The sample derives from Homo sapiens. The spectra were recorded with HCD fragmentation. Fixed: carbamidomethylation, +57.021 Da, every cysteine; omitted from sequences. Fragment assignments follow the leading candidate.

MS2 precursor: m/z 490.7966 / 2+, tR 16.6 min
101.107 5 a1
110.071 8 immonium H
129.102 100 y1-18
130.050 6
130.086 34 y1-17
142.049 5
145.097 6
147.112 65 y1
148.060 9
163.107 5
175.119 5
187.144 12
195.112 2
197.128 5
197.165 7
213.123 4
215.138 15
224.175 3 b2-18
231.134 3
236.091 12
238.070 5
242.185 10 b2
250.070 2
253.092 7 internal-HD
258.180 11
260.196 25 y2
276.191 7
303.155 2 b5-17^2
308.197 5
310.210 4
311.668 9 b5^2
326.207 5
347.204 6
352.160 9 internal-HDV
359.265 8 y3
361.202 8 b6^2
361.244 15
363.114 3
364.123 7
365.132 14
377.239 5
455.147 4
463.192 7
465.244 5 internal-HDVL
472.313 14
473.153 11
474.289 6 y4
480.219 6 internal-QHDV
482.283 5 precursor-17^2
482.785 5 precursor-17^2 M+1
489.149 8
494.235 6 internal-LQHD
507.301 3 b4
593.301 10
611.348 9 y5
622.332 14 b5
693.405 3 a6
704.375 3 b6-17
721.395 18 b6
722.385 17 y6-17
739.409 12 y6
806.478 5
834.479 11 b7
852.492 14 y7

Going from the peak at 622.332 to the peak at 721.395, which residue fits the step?
The residue mass of valine (V) is 99.068, which matches the gap of 99.063.

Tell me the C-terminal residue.
The residue is lysine (K).

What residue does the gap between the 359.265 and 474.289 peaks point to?
The interval measures 115.024 and matches aspartate (D), residue mass 115.027.

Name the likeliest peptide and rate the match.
{"KLQHDVLK": 0.99}